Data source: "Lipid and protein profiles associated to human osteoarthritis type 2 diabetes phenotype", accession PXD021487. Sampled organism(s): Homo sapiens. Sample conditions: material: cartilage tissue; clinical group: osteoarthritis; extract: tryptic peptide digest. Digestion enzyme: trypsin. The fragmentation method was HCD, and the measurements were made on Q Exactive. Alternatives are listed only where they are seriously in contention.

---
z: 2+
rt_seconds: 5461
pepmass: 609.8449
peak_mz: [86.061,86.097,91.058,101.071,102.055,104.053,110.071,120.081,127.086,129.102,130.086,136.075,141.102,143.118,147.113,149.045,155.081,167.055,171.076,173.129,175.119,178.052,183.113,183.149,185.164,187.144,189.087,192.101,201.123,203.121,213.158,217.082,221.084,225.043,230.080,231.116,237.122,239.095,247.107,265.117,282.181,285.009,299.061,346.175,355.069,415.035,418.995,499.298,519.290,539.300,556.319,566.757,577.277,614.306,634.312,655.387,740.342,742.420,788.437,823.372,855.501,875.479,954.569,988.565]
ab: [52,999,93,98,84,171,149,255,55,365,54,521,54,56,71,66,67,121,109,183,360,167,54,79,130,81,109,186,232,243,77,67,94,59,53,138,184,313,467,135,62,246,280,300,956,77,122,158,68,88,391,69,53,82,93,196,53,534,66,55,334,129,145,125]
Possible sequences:
1) YTVLSVGPGGLR | 0.99
Chemical formula: C55H91N15O16
Calculated mass: 1217.6768 Da
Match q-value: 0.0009
Precursor neutral mass: 1217.675 Da
Order taken from the database: Y1-T2, P8-L11
Annotation: y1 +R (175.12) | y5 (499.30) | y6 +G (556.32) | y7 +V (655.39) | y8 +S (742.42) | y9 +L (855.50) | y10 +V (954.57) | b2 +YT (265.12) | b2-H2O (247.11) | b3-H2O (346.18) | a2 (237.12) | internal-GP-CO (127.09) | internal-GP (155.08) | internal-TV-CO (173.13) | internal-TV-H2O (183.11) | internal-VL-CO (185.16) | internal-TV (201.12) | internal-VL (213.16) | L/I immonium (86.10) | Y immonium (136.08)